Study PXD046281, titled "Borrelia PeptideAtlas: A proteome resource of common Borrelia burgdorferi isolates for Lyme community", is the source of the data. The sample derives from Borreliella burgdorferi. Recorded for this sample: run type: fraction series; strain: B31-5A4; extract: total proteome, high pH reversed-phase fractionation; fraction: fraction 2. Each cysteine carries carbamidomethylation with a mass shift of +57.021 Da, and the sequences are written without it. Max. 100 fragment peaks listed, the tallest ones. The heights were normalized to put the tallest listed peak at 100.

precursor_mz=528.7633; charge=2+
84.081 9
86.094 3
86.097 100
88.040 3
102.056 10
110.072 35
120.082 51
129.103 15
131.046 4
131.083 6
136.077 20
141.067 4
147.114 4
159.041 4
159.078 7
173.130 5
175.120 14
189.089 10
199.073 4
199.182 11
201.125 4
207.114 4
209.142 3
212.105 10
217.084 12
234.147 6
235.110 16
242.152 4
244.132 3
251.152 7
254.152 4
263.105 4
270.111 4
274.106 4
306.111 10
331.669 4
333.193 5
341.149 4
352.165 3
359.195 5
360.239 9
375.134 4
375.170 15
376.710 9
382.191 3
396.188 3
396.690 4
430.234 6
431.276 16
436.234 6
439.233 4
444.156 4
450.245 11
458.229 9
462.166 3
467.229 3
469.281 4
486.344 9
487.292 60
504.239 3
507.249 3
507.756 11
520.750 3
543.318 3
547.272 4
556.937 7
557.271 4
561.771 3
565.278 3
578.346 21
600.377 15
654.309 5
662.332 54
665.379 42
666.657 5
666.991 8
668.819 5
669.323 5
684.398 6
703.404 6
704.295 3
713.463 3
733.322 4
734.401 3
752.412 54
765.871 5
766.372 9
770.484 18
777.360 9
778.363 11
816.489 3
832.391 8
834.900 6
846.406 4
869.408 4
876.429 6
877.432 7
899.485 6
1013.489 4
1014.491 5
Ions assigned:
175.120  y1
360.239  y3
431.276  y4
578.346  y5
665.379  y6
333.193  y6++
752.412  y7
376.710  y7++
899.485  y8
450.245  y8++
734.401  y7-H2O
84.081  Imm-K-NH3
88.040  Imm-D
120.082  Imm-F
Proposed peptide: [+42.0106]-DFSSFAGKR (confidence 90%)
Modifications: acetylation on the N-terminus
Elemental formula: C47H69N13O15
Monoisotopic mass: 1055.5036 Da
Error: +8.0 ppm
Intensity explained: 25%
Neutral mass: 1055.512 Da
Order not shown by the fragments: G7-K8